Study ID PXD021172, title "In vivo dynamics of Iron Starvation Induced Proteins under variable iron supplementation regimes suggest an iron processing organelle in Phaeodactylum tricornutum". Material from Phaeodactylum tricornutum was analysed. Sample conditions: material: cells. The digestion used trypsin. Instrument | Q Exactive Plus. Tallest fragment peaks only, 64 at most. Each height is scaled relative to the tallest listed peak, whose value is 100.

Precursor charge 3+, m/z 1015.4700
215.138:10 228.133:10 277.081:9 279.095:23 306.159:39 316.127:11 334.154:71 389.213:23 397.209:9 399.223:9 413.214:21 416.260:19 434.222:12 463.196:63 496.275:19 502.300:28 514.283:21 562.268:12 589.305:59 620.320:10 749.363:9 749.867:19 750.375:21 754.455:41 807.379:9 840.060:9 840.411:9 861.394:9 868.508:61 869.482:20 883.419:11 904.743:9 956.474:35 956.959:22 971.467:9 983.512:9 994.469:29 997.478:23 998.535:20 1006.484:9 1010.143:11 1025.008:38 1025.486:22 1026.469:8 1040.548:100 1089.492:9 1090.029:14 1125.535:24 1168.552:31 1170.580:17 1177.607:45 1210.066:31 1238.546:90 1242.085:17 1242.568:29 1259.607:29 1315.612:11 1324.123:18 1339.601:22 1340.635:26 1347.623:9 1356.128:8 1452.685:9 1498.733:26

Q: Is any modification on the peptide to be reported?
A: Yes, it is modified: oxidation on M5.

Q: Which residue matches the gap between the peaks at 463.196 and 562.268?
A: Spacing 99.072 -> valine (V), residue mass 99.068.

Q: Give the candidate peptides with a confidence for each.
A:
1. FWEVM[Oxidation]SAEHGIAGDGTYHGDNPLQLQR, 0.99

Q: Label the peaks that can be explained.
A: 306.159 (a2+), 316.127 (internal WE), 334.154 (b2+), 416.260 (y3+), 463.196 (b3+), 562.268 (b4+), 589.305 (y10++), 749.867 (y13++), 750.375 (y13++ iso1), 754.455 (y6+), 807.379 (y14++), 868.508 (y7+), 956.474 (y18++), 983.512 (y8+), 1025.008 (y19++), 1040.548 (y9+), 1168.552 (y22++), 1177.607 (y10+), 1210.066 (y23-CH4SO++), 1242.085 (y23++), 1324.123 (y25-CH4SO++), 1347.623 (y25-NH3++), 1356.128 (y25++), 1498.733 (y13+)